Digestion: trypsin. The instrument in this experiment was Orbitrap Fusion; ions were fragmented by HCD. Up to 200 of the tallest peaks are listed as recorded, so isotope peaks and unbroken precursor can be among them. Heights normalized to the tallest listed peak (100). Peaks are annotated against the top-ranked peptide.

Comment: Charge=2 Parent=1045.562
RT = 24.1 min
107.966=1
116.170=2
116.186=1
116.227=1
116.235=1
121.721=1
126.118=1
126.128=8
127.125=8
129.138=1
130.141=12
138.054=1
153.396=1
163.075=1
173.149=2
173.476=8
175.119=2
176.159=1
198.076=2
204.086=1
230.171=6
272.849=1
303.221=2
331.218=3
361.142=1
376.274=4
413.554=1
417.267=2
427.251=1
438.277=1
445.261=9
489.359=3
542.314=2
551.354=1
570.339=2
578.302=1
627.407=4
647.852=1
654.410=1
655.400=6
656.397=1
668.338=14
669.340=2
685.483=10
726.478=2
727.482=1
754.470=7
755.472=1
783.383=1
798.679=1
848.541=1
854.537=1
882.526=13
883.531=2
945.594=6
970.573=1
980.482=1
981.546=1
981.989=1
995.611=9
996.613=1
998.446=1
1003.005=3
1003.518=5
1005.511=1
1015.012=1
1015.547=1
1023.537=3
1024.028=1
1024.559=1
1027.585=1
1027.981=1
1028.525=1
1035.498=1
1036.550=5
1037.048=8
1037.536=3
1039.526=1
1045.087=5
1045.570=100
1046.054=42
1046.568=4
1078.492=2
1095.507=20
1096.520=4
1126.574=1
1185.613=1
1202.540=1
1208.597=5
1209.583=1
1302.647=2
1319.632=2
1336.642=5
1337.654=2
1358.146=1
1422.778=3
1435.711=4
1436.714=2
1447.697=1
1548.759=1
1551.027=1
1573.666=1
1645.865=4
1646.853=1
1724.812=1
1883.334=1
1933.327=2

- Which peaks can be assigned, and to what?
  y10	1095.51
y6	668.34
b6	882.53
reporter ion	130.14
b2	445.26
b7	995.61
reporter ion	126.13
reporter ion	127.13
p-NH3(2+)	1037.05
b5	754.47
whole tag	230.17
b4	655.40
y12	1336.64
y11	1208.60
p-H2O(2+)	1036.55
y13	1435.71
y10+i	1096.52
y15	1645.87
a4	627.41
b1	331.22
b11	1422.78
y12+i	1337.65
y13+i	1436.71
y12-NH3	1319.63
y10-NH3	1078.49
b6+i	883.53
y1	175.12
y6+i	669.34
a1	303.22
b3	542.31
a2	417.27
b5+i	755.47
b7+i	996.61
a6	854.54
y9	998.45
b2-H2O	427.25
internal PIVQI	551.35
b4+i	656.40
reporter ion	126.12
reporter ion	129.14

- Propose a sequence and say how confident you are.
  (tmt)-TNPIVQIPSQDGTSFTR (prob. 0.99)

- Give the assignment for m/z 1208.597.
  m/z 1208.597: y11, the last 11 residues (IPSQDGTSFTR), charge 1+.

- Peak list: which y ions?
  y1, y6, y9, y10, y11, y12, y13 and y15.

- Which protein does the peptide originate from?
  Uncharacterized protein (CHLRE_06g261800v5, A0A2K3DMS7), residues 294 to 310.